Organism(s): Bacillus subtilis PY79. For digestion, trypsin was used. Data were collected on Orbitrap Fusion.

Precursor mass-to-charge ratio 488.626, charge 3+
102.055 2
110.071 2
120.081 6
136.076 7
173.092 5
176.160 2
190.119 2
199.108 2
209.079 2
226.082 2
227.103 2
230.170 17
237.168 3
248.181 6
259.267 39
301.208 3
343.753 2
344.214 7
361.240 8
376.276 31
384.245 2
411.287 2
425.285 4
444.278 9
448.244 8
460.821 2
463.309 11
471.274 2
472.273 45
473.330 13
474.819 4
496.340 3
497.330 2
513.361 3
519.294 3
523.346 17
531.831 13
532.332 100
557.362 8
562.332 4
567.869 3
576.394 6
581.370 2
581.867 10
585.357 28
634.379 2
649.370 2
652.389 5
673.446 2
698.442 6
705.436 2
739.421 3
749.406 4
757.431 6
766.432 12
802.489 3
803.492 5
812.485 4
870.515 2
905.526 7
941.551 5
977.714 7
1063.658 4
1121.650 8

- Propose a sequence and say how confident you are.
  [TMT6plex]-NQLINEFK[TMT6plex]
Confidence: 0.99

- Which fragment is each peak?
  - immonium E, 102.055
- immonium F, 120.081
- tag ion, 230.170
- b1, 344.214
- y1, 376.276
- a2, 444.278
- b2, 472.273
- y2, 523.346
- a3, 557.362
- b3, 585.357
- y3-H2O, 634.379
- y3, 652.389
- b4, 698.442
- y4-NH3, 749.406
- y4, 766.432
- b5, 812.485